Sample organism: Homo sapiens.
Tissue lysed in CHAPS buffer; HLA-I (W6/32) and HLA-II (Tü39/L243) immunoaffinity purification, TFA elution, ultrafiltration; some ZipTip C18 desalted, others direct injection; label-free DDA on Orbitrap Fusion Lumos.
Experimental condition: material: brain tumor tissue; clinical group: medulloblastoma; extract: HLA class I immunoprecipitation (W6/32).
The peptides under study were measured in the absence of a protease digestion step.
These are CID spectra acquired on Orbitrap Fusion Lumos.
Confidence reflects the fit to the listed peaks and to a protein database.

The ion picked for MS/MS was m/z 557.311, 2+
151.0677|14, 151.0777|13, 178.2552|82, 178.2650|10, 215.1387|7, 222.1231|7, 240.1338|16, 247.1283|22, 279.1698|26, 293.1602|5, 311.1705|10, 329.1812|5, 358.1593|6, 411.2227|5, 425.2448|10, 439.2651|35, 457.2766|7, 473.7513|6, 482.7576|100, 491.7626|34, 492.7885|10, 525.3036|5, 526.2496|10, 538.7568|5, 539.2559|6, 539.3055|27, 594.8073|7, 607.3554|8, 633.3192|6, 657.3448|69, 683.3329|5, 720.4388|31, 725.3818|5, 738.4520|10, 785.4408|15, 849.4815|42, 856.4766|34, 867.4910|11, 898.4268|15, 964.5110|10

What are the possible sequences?
EKAKPALEDL
ID confidence: very high, 99%

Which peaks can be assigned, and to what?
240.13 (b2-H2O+), 247.13 (y2+), 311.17 (b3-H2O+), 329.18 (b3+), 358.16 (y3-H2O+), 411.22 (internal PALE), 425.24 (b8-H2O++), 439.27 (b4-H2O+), 457.28 (b4+), 482.76 (b9-H2O++), 491.76 (b9++), 492.79 (y9++), 526.25 (internal PALED), 607.36 (b6-H2O+), 657.34 (y6+), 720.44 (b7-H2O+), 738.45 (b7+), 785.44 (y7+), 849.48 (b8-H2O+), 856.48 (y8+), 867.49 (b8+), 964.51 (b9-H2O+)

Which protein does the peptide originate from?
Apolipoprotein A-I (APOA1, P02647), residues 229 to 238.